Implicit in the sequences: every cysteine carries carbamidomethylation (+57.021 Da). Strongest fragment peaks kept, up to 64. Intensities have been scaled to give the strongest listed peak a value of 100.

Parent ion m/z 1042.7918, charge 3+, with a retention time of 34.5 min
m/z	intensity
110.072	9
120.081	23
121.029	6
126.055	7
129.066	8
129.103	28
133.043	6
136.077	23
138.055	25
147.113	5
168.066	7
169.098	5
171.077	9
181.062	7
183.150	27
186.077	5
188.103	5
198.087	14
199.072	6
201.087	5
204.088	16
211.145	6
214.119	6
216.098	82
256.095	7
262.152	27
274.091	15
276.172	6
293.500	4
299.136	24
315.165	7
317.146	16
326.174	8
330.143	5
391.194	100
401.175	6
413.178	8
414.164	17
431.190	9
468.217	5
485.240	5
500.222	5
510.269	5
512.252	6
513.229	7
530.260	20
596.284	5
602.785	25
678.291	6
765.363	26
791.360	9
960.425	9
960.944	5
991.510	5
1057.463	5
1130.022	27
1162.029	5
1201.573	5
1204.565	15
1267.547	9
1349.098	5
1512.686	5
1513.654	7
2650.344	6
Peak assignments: {"120.08": "imm F", "133.04": "imm C(cam)", "183.15": "PI-CO internal", "188.10": "a2", "198.09": "b2-H2O", "199.07": "b2-NH3", "211.15": "PI internal", "214.12": "NV internal", "216.10": "b2", "299.14": "b3-H2O", "315.17": "TNV internal", "317.15": "b3", "326.17": "PLD internal", "330.14": "NTN internal", "391.19": "y3", "413.18": "b4-H2O", "414.16": "b4-NH3", "431.19": "b4", "500.22": "CPIE internal", "512.25": "b5-H2O", "513.23": "b5-NH3", "530.26": "b5", "602.79": "y10^2+", "765.36": "y13^2+", "791.36": "y6", "1130.02": "y19-CH4SO^2+", "1162.03": "y19^2+", "1204.57": "y10", "1512.69": "y13-NH3"}
ID: TNTNVNCPIECFM(ox)PLDVQADREDSRE (confidence 0.90)
Calculated monoisotopic mass: 3125.3488 Da
Error: +1.5 ppm
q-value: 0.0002
Protein match: Fibronectin (FN1, P02751)
Organism: Homo sapiens
Observed mass: 3125.354 Da
Residues the ladder does not order: T1-N2, N6-C7, P8-M13, P14-D16, V17-D20, R21-D23, S24-E26

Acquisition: The sample was sourced from Homo sapiens. The proteins were cleaved with trypsin. Measured on Q Exactive (HCD).